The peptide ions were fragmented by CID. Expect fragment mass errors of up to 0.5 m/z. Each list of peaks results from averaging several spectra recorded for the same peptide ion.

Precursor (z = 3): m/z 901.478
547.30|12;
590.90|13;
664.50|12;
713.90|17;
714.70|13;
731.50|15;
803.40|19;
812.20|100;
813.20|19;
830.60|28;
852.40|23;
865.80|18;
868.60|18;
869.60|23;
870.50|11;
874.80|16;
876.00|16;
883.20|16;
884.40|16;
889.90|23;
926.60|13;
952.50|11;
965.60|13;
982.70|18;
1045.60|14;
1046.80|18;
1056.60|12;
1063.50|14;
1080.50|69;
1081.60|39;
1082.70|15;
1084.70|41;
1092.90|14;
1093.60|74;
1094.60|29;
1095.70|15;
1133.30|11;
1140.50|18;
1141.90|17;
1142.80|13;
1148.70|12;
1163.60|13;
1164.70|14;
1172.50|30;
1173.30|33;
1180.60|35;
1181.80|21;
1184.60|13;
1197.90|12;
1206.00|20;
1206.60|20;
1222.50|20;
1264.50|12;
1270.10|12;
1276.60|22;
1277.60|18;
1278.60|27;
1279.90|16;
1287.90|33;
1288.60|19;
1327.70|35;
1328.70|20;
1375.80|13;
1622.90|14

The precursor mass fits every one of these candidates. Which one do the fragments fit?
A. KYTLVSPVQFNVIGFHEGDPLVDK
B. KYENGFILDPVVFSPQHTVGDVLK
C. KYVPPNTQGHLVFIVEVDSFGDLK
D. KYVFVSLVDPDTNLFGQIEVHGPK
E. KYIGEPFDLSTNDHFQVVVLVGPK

Option B: KYENGFILDPVVFSPQHTVGDVLK.

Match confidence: 99%
Fragment assignments: y10 2+ at 547.30, y11 2+ at 590.90, y12 2+ at 664.50, y13 2+ at 713.90, y7 at 731.50, y15 2+ at 812.20, b7 at 852.40, y8 at 868.60, y16 2+ at 869.60, b8 at 965.60, y18 2+ at 982.70, b9-NH3 at 1063.50, b9 at 1080.50, b9 M+1 at 1081.60, y20 2+ at 1084.70, y10 at 1093.60, y10 M+1 at 1094.60, y21 2+ at 1141.90, y11-NH3 or b21-H2O 2+ at 1163.60, b21 2+ at 1172.50, y11 at 1180.60, y22 2+ at 1206.60, b11 at 1276.60, b11 M+1 at 1277.60, b23 2+ or y23-H2O 2+ at 1278.60, y23 2+ at 1287.90, y12 at 1327.70, y12 M+1 at 1328.70, b12 at 1375.80, y15 at 1622.90